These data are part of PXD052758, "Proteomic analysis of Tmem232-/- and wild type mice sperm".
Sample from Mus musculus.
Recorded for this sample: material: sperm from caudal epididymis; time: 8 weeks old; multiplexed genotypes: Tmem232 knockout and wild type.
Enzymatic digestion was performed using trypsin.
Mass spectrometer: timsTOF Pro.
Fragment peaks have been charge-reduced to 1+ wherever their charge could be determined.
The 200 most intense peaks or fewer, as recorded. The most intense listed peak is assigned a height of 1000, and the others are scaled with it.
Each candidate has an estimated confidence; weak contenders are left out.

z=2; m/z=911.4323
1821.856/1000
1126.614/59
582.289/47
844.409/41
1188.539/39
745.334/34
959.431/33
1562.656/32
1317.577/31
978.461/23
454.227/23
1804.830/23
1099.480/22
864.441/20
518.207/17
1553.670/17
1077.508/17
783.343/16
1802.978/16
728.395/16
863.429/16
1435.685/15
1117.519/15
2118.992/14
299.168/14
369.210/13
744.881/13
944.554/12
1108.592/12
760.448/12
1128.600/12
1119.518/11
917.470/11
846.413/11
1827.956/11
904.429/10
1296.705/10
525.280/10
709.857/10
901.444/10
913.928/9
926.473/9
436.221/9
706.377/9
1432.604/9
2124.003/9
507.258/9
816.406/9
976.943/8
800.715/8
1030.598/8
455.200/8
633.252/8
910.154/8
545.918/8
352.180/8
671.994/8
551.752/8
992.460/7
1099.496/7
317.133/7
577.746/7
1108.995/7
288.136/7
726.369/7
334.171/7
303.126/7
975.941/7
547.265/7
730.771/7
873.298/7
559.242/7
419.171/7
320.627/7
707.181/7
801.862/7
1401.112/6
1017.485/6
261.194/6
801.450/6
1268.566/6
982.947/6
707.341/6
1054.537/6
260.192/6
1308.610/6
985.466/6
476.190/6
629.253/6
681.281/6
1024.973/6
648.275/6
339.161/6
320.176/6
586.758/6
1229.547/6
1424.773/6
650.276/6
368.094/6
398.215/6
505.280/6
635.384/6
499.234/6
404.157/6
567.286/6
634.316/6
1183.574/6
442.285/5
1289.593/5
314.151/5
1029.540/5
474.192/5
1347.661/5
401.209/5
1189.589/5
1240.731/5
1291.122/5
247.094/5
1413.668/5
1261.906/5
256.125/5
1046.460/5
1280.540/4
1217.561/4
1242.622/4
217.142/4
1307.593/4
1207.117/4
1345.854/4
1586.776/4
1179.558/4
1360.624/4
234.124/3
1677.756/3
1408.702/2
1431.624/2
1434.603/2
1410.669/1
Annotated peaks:
1821.856: precursor
844.409: b8
1188.539: b12
745.334: b7
959.431: b9
1562.656: b15
1317.577: b13
978.461: y9
1099.480: b11-18
518.207: b5
863.429: y8
846.413: y8-17
816.406: a8
288.136: b3-64
505.280: y4
634.316: y5
1289.593: a13
1046.460: b10
1431.624: b14
Best match: M(+15.99)GFPS(-18.01)NIVDSAAENMIK 55%; MGFP(+15.99)S(-18.01)NIVDSAAENMIK 15%
The site of the modification is ambiguous.